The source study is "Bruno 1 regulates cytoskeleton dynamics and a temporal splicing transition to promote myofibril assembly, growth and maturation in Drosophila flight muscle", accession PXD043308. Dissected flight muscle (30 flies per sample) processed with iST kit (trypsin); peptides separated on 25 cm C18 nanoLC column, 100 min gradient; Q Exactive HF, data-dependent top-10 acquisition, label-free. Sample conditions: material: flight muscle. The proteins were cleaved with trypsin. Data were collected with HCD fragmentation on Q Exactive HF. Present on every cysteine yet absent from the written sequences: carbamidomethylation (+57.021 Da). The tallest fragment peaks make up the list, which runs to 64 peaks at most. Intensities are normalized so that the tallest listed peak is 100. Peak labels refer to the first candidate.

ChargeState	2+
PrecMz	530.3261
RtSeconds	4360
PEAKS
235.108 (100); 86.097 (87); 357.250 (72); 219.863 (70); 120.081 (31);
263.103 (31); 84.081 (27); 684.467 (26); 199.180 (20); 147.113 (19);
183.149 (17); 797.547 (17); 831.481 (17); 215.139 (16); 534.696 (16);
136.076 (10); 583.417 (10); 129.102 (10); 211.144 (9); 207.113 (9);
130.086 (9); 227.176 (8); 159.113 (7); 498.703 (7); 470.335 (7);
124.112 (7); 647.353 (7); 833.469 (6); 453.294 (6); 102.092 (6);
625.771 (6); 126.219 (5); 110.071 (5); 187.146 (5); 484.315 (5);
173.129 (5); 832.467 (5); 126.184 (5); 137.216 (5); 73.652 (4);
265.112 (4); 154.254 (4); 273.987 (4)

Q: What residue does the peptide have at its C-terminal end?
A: The residue is lysine (K).

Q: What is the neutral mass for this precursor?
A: In daltons, 1058.638, from (m/z − 1.00728) × 2.

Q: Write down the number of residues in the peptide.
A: Number of residues: 9.

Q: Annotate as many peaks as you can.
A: Imm-K-NH3 at 84.081; Imm-L/I at 86.097; Imm-F at 120.081; y1-H2O at 129.102; y1-NH3 at 130.086; y1 at 147.113; internal LP-CO at 183.149; internal IT-CO at 187.146; internal LL-CO at 199.180; internal LP at 211.144; internal IT at 215.139; internal LL at 227.176; a2 at 235.108; b2 at 263.103; y3 at 357.250; y4 at 470.335; y5 at 583.417; y6 at 684.467; y7 at 797.547

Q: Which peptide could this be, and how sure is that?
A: {"DFITLLPIK": "secure"}

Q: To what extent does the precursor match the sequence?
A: Since the calculated m/z is 530.3261, the error works out to +0.1 ppm.

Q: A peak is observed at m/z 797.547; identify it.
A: That peak, m/z 797.547, is y7: the last 7 residues (ITLLPIK), charge 1+.

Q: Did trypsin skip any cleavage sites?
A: It has none.

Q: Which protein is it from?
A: Supernumerary limbs, isoform B (slmb, A0A0B4KHK1), residues 87 to 95.